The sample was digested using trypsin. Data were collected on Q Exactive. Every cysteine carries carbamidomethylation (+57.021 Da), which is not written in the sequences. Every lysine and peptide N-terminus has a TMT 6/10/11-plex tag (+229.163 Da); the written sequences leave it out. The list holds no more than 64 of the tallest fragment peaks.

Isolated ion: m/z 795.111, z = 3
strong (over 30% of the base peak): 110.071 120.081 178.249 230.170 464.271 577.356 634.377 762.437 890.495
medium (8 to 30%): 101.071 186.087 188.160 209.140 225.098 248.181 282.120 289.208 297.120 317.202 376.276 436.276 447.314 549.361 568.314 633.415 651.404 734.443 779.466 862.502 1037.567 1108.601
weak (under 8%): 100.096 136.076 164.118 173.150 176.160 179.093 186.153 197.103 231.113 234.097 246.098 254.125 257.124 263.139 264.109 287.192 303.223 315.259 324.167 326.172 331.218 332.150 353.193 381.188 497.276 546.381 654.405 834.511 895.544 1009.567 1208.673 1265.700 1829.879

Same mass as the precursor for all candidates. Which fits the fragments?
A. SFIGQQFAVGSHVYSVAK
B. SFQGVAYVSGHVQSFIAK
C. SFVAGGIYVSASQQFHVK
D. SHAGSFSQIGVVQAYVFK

SFIGQQFAVGSHVYSVAK, labeled A. The b and y ions that match come to 13 for A, 4 for B, 4 for C and 2 for D.

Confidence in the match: 99%
Fragment ions:
101.071	imm Q
110.071	imm H
120.081	imm F
136.076	imm Y
186.087	internal-GQ
197.103	internal-SH-CO
225.098	internal-SH
230.170	whole tag
257.124	internal-QQ
263.139	internal-VY
264.109	internal-GSH-H2O
282.120	internal-GSH
289.208	a1
317.202	b1
324.167	internal-SHV
376.276	y1
381.188	internal-VGSH
436.276	a2
447.314	y2
464.271	b2
546.381	y3
549.361	a3
577.356	b3
633.415	y4
634.377	b4
734.443	a5
762.437	b5
862.502	a6
890.495	b6
895.544	y6
1009.567	a7
1037.567	b7
1108.601	b8